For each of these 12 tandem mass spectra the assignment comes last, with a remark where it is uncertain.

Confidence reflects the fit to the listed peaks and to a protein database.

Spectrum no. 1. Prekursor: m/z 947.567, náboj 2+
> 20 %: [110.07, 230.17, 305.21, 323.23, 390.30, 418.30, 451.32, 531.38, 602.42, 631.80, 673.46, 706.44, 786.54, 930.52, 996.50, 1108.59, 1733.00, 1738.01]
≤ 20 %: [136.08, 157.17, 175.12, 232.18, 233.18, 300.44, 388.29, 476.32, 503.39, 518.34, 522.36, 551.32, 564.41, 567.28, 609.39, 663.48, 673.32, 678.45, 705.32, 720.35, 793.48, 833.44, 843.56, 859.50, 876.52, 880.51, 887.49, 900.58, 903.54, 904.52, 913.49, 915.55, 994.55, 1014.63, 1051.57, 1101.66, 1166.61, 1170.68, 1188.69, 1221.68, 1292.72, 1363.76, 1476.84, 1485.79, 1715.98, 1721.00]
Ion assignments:
* 706.44 = y(4)
* 451.32 = y(1)
* 418.30 = b(1)
* 673.46 = b(4)
* 602.42 = b(3)
* 531.38 = b(2)
* 305.21 = whole tag
* 1108.59 = y(9)
* 390.30 = a(1)
* 786.54 = b(5)
* 522.36 = y(2)
* 1221.68 = y(10)
* 793.48 = y(5)
* 880.51 = y(6)
* 1292.72 = y(11)
* 1014.63 = b(8)
* 1188.69 = b(10)
* 1051.57 = y(8)
* 843.56 = b(6)
* 1101.66 = b(9)
* 1476.84 = y(13)
* 1170.68 = b(10)-H2O
* 900.58 = b(7)
* 1363.76 = y(12)
* 503.39 = a(2)
* 994.55 = y(7)
* 609.39 = y(3)
Call: (tmtpro)-LLAALGGNSSPSAK(tmtpro), 99%
Modifications: a TMTpro tag on the N-terminus and a TMTpro tag on K14
Explained intensity: 64%
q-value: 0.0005
Peptide ends: one end was not made by the enzyme

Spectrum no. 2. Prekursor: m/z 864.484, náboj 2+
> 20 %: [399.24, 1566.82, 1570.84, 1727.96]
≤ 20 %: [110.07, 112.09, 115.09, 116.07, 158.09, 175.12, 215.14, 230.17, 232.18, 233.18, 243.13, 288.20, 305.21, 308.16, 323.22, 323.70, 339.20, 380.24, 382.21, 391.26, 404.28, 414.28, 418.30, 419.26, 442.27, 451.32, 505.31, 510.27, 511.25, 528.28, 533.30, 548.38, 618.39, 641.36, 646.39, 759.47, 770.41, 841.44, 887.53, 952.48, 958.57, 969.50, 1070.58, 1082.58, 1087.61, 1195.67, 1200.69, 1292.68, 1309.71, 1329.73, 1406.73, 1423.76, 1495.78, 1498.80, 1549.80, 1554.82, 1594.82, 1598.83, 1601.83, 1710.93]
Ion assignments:
* 399.24 = y(3)
* 1727.96 = p
* 175.12 = y(1)
* 641.36 = y(5)
* 646.39 = b(3)
* 759.47 = b(4)
* 533.30 = b(2)
* 1082.58 = y(9)
* 887.53 = b(5)
* 158.09 = y(1)-NH3
* 1087.61 = b(7)
* 305.21 = whole tag
* 841.44 = y(7)
* 969.50 = y(8)
* 419.26 = b(1)
* 1309.71 = y(11)
* 958.57 = b(6)
* 1195.67 = y(10)
* 618.39 = a(3)
* 511.25 = y(4)-NH3
* 382.21 = y(3)-NH3
* 1292.68 = y(11)-NH3
* 1329.73 = b(9)
* 112.09 = imm. R-NH3
* 505.31 = a(2)
* 1200.69 = b(8)
* 770.41 = y(6)
* 510.27 = y(4)-H2O
* 528.28 = y(4)
* 391.26 = a(1)
* 243.13 = int(EL)
* 288.20 = y(2)
* 1070.58 = b(7)-NH3
* 952.48 = y(8)-NH3
* 215.14 = int(EL-CO)
Call: (tmtpro)-NNLLQAELEE(-h2o)LR, 90%
Modifications: a TMTpro tag on the N-terminus and dehydration on E10
Explained intensity: 59%
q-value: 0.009

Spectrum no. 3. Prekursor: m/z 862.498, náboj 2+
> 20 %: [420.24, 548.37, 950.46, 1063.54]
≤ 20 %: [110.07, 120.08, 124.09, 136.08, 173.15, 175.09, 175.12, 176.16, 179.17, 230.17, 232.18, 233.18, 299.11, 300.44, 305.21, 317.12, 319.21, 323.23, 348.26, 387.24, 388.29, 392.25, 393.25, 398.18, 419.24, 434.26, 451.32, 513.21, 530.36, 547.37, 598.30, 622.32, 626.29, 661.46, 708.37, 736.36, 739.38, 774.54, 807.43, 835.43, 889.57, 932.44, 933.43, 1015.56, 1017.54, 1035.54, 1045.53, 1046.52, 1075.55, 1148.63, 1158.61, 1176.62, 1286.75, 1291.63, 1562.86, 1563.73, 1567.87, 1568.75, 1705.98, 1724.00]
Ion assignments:
* 548.37 = y(2)
* 950.46 = b(5)
* 420.24 = b(1)
* 1063.54 = b(6)
* 1176.62 = b(7)
* 451.32 = y(1)
* 736.36 = b(3)
* 305.21 = whole tag
* 835.43 = b(4)
* 1724.00 = p
* 661.46 = y(3)
* 807.43 = a(4)
* 1035.54 = a(6)
* 622.32 = b(2)
* 932.44 = b(5)-H2O
* 1158.61 = b(7)-H2O
* 774.54 = y(4)
* 1148.63 = a(7)
* 889.57 = y(5)
* 1045.53 = b(6)-H2O
* 708.37 = a(3)
* 933.43 = b(5)-NH3
* 1286.75 = y(8)-H2O
* 392.25 = a(1)
* 1046.52 = b(6)-NH3
* 317.12 = int(W(ox)N)
* 530.36 = y(2)-H2O
Call: (tmtpro)-DW(ox)NVDLIPK(tmtpro), 90%
Modifications: a TMTpro tag on the N-terminus, oxidation on W2 and a TMTpro tag on K9
Explained intensity: 74%
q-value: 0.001

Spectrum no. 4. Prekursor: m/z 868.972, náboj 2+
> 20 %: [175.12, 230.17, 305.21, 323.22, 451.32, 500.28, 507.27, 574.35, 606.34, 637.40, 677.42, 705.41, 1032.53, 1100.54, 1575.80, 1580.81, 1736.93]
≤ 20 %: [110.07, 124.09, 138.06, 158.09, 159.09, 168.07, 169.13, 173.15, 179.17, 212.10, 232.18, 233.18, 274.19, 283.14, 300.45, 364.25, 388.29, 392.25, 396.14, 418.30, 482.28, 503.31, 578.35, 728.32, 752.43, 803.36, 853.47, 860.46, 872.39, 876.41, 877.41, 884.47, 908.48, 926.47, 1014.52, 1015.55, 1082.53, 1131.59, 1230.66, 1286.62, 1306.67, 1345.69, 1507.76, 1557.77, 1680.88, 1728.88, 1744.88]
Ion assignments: no ion series assigned
Call: unidentified

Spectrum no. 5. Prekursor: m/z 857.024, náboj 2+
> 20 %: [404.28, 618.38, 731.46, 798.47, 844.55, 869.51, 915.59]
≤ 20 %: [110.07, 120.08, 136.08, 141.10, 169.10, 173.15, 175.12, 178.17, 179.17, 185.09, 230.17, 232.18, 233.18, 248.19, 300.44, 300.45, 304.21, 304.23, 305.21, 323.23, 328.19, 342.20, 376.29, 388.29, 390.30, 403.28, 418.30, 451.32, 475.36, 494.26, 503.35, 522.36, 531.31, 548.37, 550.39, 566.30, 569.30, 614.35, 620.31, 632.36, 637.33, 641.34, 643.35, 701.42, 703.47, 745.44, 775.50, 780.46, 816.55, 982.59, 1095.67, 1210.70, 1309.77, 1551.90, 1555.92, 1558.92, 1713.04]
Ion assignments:
* 798.47 = y(4)
* 618.38 = b(3)
* 844.55 = b(5)
* 731.46 = b(4)
* 404.28 = b(1)
* 915.59 = b(6)
* 869.51 = y(5)
* 305.21 = whole tag
* 451.32 = y(1)
* 376.29 = a(1)
* 503.35 = b(2)
* 1713.04 = p
* 522.36 = y(2)
* 816.55 = a(5)
* 703.47 = a(4)
* 982.59 = y(6)
* 328.19 = int(VDL)
* 1095.67 = y(7)
* 475.36 = a(2)
* 780.46 = y(4)-H2O
* 1309.77 = y(9)
* 185.09 = int(AP(ox))
* 1210.70 = y(8)
* 136.08 = imm. Y
* 342.20 = int(DLL)
Call: (tmtpro)-VVDLLAP(ox)YAK(tmtpro), 45%

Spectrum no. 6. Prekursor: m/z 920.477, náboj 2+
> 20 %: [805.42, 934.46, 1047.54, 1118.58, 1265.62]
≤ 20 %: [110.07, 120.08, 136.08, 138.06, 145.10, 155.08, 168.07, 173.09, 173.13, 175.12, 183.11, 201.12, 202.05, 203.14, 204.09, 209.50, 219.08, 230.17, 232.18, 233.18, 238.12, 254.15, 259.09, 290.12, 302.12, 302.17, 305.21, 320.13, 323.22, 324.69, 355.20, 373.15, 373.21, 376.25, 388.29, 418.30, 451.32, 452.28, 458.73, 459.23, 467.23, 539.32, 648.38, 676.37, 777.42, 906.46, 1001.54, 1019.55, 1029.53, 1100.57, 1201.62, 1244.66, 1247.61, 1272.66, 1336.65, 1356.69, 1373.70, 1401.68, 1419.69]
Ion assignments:
* 934.46 = b(5)
* 1118.58 = b(7)
* 1047.54 = b(6)
* 1265.62 = b(8)
* 805.42 = b(4)
* 1419.69 = b(10)-H2O
* 1019.55 = a(6)
* 1201.62 = b(8)-CH4SO
* 676.37 = b(3)
* 906.46 = a(5)
* 1336.65 = b(9)
* 219.08 = int(AM(ox))
* 173.09 = int(AT)
* 110.07 = imm. H
* 302.12 = int(M(ox)AT-H2O)
* 305.21 = whole tag
* 777.42 = a(4)
* 1100.57 = b(7)-H2O
* 539.32 = b(2)
* 452.28 = b(1)
* 145.10 = int(AT-CO)
* 1247.61 = b(8)-H2O
* 1029.53 = b(6)-H2O
* 648.38 = a(3)
* 201.12 = int(TV)
* 155.08 = int(AT-H2O)
* 1272.66 = b(9)-CH4SO
* 173.13 = int(TV-CO)
* 183.11 = int(TV-H2O)
* 290.12 = int(AM(ox)A)
* 203.14 = y(2)
* 120.08 = imm. F
* 1373.70 = b(10)-CH4SO
* 259.09 = int(EE)
* 302.17 = int(TVT)
* 320.13 = int(M(ox)AT)
* 373.21 = int(ATVT)
Call: (tmtpro)-FSHEEIAM(ox)ATVTAL, 99%
Modifications: a TMTpro tag on the N-terminus and oxidation on M8
Explained intensity: 85%
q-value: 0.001
Peptide ends: one end was not made by the enzyme

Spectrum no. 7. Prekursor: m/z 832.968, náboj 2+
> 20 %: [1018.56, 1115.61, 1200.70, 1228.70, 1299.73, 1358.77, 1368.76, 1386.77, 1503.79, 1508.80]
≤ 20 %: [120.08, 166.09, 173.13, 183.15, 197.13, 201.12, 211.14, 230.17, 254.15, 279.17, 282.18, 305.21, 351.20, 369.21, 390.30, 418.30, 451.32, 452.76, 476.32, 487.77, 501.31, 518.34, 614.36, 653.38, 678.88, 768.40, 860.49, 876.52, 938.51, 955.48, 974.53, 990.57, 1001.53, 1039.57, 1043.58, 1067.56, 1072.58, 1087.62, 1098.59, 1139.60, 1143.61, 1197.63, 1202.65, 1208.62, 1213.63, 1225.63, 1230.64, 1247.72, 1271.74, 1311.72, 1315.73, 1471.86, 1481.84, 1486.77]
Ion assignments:
* 1115.61 = b(8)
* 1018.56 = b(7)
* 1299.73 = b(10)
* 1368.76 = b(11)-H2O
* 1228.70 = b(9)
* 1200.70 = a(9)
* 1386.77 = b(11)
* 1358.77 = a(11)
* 173.13 = int(SI-CO)
* 1271.74 = a(10)
* 990.57 = a(7)
* 1001.53 = b(7)-NH3
* 183.15 = int(PI-CO)
* 305.21 = whole tag
* 1098.59 = b(8)-NH3
* 211.14 = int(PI)
* 201.12 = int(SI)
* 279.17 = y(2)
* 166.09 = y(1)
* 1087.62 = a(8)
* 282.18 = int(PIA)
* 120.08 = imm. F
* 369.21 = int(PIAS)
* 1481.84 = b(12)-H2O
* 501.31 = b(2)-NH3
* 518.34 = b(2)
* 452.76 = b(6)++
Call: (tmtpro)-GRPTSTNPIASIF, 99%
Modifications: a TMTpro tag on the N-terminus
Explained intensity: 75%
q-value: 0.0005
Peptide ends: one end was not made by the enzyme

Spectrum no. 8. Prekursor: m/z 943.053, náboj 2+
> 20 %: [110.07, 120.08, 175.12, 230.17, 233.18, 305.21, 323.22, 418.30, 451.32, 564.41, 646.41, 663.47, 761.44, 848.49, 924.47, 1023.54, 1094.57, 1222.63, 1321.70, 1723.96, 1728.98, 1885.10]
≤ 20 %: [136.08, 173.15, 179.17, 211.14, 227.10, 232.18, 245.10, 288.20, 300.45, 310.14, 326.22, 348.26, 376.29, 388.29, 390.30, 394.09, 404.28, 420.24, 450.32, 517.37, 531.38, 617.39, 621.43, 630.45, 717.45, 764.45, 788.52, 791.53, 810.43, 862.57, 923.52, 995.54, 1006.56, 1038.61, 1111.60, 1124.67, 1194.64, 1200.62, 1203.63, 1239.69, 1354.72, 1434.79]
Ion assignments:
* 451.32 = y(1)
* 418.30 = b(1)
* 305.21 = whole tag
* 1885.10 = p
* 564.41 = y(2)
* 1222.63 = b(8)
* 924.47 = b(5)
* 1094.57 = b(7)
* 761.44 = b(4)
* 1023.54 = b(6)
* 1321.70 = b(9)
* 646.41 = b(3)
* 663.47 = y(3)
* 862.57 = y(5)
* 390.30 = a(1)
* 995.54 = a(6)
* 531.38 = b(2)
* 1434.79 = b(10)
* 791.53 = y(4)
* 1194.64 = a(8)
* 394.09 = int(DDM(diox))
* 1239.69 = y(8)
* 1354.72 = y(9)
* 1124.67 = y(7)
Call: (tmtpro)-LIDDM(diox)VAQVLK(tmtpro), 90%
Modifications: a TMTpro tag on the N-terminus, dioxidation on M5 and a TMTpro tag on K11
Explained intensity: 58%
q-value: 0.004

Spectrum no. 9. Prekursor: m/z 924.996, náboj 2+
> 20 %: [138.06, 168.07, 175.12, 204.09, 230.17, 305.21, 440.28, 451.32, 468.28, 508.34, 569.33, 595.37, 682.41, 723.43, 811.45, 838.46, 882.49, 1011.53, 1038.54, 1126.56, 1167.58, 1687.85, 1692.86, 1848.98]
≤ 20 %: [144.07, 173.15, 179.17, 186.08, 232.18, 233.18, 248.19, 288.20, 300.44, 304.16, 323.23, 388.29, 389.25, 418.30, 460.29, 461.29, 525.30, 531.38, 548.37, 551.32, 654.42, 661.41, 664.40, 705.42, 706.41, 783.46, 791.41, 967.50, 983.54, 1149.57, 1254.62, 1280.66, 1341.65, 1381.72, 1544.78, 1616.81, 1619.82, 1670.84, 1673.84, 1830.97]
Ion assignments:
* 1848.98 = p
* 468.28 = b(1)
* 569.33 = b(2)
* 811.45 = b(4)
* 1126.56 = b(7)
* 305.21 = whole tag
* 723.43 = y(4)
* 451.32 = y(1)
* 1038.54 = y(7)
* 595.37 = y(3)
* 682.41 = b(3)
* 508.34 = y(2)
* 838.46 = y(5)
* 440.28 = a(1)
* 882.49 = b(5)
* 1011.53 = b(6)
* 1167.58 = y(8)
* 1381.72 = y(10)
* 967.50 = y(6)
* 1254.62 = b(8)
* 706.41 = y(4)-NH3
* 654.42 = a(3)
* 664.40 = b(3)-H2O
* 1149.57 = y(8)-H2O
* 1280.66 = y(9)
* 783.46 = a(4)
* 1341.65 = b(9)
* 551.32 = b(2)-H2O
* 705.42 = y(4)-H2O
* 983.54 = a(6)
Call: (tmtpro)-YTIEAEN(deam)QSGK(tmtpro), 99%
Modifications: a TMTpro tag on the N-terminus, deamidation on N7 and a TMTpro tag on K11
Explained intensity: 59%
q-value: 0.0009

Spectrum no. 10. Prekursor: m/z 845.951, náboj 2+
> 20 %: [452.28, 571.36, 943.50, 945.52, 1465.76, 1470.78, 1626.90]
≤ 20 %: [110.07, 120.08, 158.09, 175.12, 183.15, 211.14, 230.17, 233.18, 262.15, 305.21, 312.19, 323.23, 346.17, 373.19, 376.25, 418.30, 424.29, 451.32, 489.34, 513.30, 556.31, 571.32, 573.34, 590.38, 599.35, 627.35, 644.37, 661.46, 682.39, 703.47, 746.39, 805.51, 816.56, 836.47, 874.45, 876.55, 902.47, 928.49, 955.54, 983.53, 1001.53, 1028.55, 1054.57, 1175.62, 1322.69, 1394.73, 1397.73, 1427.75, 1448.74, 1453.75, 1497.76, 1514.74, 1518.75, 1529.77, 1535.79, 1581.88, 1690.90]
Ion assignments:
* 945.52 = y(9)
* 452.28 = b(1)
* 571.36 = a(2)
* 1175.62 = y(11)-CH4SO
* 424.29 = a(1)
* 599.35 = b(2)
* 175.12 = y(1)
* 1028.55 = y(10)-CH4SO
* 305.21 = whole tag
* 682.39 = b(3)-CH4SO
* 573.34 = y(5)
* 120.08 = imm. F
* 556.31 = y(5)-NH3
* 746.39 = b(3)
* 1054.57 = b(7)-CH4SO
* 644.37 = y(6)
* 983.53 = b(6)-CH4SO
* 1690.90 = p
* 346.17 = y(3)-NH3
* 627.35 = y(6)-NH3
* 373.19 = int(PGFA)
* 836.47 = b(5)-CH4SO
* 158.09 = y(1)-NH3
* 312.19 = int(PLT)
* 262.15 = y(2)
* 928.49 = y(9)-NH3
Call: (tmtpro)-FFM(ox)PGFAPLTSR, 99%
Modifications: a TMTpro tag on the N-terminus and oxidation on M3
Explained intensity: 39%
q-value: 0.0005
Peptide ends: one end was not made by the enzyme

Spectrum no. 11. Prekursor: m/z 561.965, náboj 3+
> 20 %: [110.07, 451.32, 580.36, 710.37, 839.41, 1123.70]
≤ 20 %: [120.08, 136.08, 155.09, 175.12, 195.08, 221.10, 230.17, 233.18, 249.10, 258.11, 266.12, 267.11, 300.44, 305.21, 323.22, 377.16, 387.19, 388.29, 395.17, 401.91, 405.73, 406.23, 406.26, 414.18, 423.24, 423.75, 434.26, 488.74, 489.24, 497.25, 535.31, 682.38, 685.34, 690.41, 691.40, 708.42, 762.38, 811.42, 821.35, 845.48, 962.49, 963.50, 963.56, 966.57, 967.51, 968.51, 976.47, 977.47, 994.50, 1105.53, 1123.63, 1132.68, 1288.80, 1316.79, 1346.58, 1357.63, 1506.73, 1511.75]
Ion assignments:
* 110.07 = imm. H
* 839.41 = b(4)
* 580.36 = y(2)
* 710.37 = b(3)
* 451.32 = y(1)
* 120.08 = imm. F
* 434.26 = b(1)
* 305.21 = whole tag
* 708.42 = y(3)
* 811.42 = a(4)
* 691.40 = y(3)-NH3
* 682.38 = a(3)
* 690.41 = y(3)-H2O
* 266.12 = int(HQ)
* 249.10 = int(EH-H2O)
* 267.11 = int(EH)
* 488.74 = b(5)++
* 845.48 = y(4)
* 406.26 = a(1)
* 535.31 = a(2)
* 377.16 = int(EHQ-H2O)
* 395.17 = int(EHQ)
* 977.47 = b(5) isotope
* 423.24 = y(4)++
* 976.47 = b(5)
* 414.18 = int(FEH)
* 258.11 = int(QQ(deam))
Call: (tmtpro)-EEFEHQQ(deam)K(tmtpro), 99%
Modifications: a TMTpro tag on the N-terminus, deamidation on Q7 and a TMTpro tag on K8
Explained intensity: 60%
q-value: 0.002

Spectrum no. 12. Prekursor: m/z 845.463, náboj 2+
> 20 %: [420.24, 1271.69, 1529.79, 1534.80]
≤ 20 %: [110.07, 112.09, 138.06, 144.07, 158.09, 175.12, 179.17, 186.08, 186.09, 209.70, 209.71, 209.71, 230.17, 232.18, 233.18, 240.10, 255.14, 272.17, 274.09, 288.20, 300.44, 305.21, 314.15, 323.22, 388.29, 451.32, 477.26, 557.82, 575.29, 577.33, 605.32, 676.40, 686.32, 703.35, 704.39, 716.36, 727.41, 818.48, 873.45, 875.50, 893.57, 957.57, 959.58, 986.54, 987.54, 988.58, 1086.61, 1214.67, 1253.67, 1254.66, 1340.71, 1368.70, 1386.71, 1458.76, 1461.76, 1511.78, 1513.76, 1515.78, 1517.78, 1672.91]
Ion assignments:
* 420.24 = b(1)
* 175.12 = y(1)
* 305.21 = whole tag
* 873.45 = y(9)
* 704.39 = b(4)
* 703.35 = y(7)
* 605.32 = b(3)
* 686.32 = y(7)-NH3
* 158.09 = y(1)-NH3
* 986.54 = y(10)
* 314.15 = int(GQQ)
* 575.29 = y(5)
* 112.09 = imm. R-NH3
* 676.40 = a(4)
* 186.09 = int(GAG)
* 477.26 = b(2)
* 577.33 = a(3)
Call: (tmtpro)-N(deam)GQVIGIGAGQQSR, 99%
Modifications: a TMTpro tag on the N-terminus and deamidation on N1
Explained intensity: 25%

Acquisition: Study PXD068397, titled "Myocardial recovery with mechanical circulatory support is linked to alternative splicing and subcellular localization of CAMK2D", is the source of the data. Species sampled: Homo sapiens. Enzymatic digestion was performed using trypsin. Data acquired on Q Exactive HF-X. The peak lists were processed by MaxQuant, which moves fragments of known charge to their 1+ m/z.